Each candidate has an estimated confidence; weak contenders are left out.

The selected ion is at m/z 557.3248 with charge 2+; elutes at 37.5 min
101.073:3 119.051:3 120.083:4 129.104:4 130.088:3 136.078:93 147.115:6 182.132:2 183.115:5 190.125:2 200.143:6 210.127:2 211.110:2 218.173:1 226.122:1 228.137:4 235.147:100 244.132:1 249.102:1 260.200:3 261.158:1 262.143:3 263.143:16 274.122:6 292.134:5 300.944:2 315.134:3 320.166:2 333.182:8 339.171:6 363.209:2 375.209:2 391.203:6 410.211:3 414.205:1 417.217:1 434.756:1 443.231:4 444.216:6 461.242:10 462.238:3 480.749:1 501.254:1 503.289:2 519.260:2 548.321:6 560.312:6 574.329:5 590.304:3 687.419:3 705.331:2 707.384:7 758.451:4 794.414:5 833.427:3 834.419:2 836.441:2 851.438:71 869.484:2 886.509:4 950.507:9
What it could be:
- QVQAIANEIK, probability 99%
Modifications: none; Calculated mass: 1112.6190 Da; Precursor error: +14.4 ppm; Matched intensity: 17%; Bond coverage: 7 of 9; From protein: Ribosomal silencing factor RsfS (rsfS, A0A2X0QDF1); Protein positions: 48-57; Order not fixed by the main ion series: Q1-V2, N7-E8
What each peak is: 101.07 a1, 129.10 y1-H2O, 130.09 y1-NH3, 147.12 y1, 200.14 a2, 210.13 b2-H2O, 211.11 b2-NH3, 228.14 b2, 260.20 y2, 339.17 b3-NH3, 410.21 b4-NH3, 434.76 y8-H2O++, 503.29 y4, 548.32 prec-H2O++, 574.33 y5, 687.42 y6, 758.45 y7, 836.44 b8-H2O, 869.48 y8-NH3, 886.51 y8, 950.51 b9-NH3
Probably mixed in: YVGSFVQADK, charge 2, m/z 557.29; its peaks: 262.14 y2, 263.14 b2, 320.17 b3, 333.18 y3, 461.24 y4, 560.31 y5, 707.38 y6, 794.41 y7, 851.44 y8

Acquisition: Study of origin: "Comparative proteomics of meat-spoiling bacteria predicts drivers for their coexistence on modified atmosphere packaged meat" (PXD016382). Recorded for this sample: material: bacterial cells; medium: meat simulation medium; time: exponential growth phase. The protease used was trypsin. These are HCD spectra acquired on Q Exactive HF-X.